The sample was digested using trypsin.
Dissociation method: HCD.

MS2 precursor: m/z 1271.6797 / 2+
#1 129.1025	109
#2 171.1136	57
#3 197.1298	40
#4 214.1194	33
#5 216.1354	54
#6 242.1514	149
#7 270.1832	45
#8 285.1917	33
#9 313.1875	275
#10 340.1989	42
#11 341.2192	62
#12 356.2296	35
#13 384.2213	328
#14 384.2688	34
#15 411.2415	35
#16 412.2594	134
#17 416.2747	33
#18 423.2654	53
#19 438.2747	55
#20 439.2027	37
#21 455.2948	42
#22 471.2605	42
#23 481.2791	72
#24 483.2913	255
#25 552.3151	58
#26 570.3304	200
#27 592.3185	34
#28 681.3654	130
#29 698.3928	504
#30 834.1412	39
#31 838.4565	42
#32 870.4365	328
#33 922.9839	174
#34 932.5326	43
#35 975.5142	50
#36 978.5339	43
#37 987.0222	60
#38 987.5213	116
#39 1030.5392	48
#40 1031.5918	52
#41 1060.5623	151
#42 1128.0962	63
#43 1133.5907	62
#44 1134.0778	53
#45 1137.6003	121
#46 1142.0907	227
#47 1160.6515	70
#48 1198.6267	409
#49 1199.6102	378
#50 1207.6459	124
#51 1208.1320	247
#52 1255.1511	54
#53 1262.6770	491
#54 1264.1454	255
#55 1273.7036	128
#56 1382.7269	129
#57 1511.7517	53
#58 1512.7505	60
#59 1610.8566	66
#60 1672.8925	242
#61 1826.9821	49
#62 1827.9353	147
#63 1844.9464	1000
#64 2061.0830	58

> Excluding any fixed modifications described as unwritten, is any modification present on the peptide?
Negative.

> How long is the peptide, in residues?
Residue count: 23.

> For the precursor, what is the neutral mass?
First m/z − 1.00728, then × 2: 2541.345 Da.

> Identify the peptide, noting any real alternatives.
* VAVAAASKPHVEIRQDGDQFYIK, high

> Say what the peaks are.
423.2654 y3, 698.3928 y5, 870.4365 y7, 1382.7269 y11, 1511.7517 y12, 1030.5392 y17(2+), 171.1136 b2, 270.1832 b3, 341.2192 b4, 412.2594 b5, 483.2913 b6, 570.3304 b7, 932.5326 b10, 1031.5918 b11, 1160.6515 b12, 1273.7036 b13, 1672.8925 b16, 1844.9464 b18, 922.9839 b18(2+), 987.0222 b19(2+), 1060.5623 b20(2+), 1142.0907 b21(2+), 1198.6267 b22(2+), 129.1025 y1-18, 681.3654 y5-17, 1128.0962 y20-18(2+), 552.3151 b7-18, 1826.9821 b18-18, 1827.9353 b18-17, 1262.6770 precursor-18(2+), 214.1194 internal-AAA, 216.1354 internal-SK, 242.1514 internal-AVA, 313.1875 internal-SKP, 439.2027 internal-QFY, 987.5213 b19(2+) M+1, 1512.7505 y12 M+1